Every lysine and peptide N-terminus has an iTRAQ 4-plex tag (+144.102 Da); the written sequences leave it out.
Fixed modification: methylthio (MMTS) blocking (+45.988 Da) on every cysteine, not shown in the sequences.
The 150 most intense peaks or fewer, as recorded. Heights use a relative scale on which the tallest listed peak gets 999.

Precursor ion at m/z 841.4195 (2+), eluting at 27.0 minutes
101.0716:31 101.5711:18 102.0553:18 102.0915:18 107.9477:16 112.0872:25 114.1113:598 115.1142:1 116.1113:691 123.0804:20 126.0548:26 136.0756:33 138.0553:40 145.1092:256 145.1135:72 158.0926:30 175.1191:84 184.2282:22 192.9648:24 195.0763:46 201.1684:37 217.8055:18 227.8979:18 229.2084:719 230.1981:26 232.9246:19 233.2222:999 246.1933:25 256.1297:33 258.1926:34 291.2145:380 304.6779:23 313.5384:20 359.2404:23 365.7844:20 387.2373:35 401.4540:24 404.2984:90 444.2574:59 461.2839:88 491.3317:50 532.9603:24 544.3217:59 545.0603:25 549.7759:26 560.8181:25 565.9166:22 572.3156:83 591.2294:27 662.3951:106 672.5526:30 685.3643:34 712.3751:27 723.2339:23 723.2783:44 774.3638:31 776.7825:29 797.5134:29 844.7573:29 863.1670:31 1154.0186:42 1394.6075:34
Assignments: reporter ion (116.1113), reporter ion (114.1113), y1 (291.2145), whole tag (145.1092), y5 (662.3951), y2 (404.2984), b4 (572.3156), b3 (444.2574), a4 (544.3217), y3 (491.3317), b2 (387.2373), b1 (258.1926), Q immonium (101.0716), b6-64 (712.3751), a1 (230.1981), a2 (359.2404), E immonium (102.0553), reporter ion (115.1142)
ID: LEGQM(ox)GEDGNSIK (99%)
PTMs: oxidation on M5
Elemental formula: C63[13C]6H116N18[15N]2O26S
Monoisotopic mass: 1680.8232 Da
Precursor mass error: +0.7 ppm
Matched intensity: 46%
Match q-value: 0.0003
Order not fixed by the main ion series: M5-D8, G9-N10

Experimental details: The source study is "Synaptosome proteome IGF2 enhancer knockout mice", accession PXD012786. The biological material was derived from Mus musculus. Sample details: strain: 129S1 background; material: striatal synaptosomes; itraq channels: wild type and Igf2 enhancer knockout striatum pools. Digestion: trypsin. Data were collected on Q Exactive.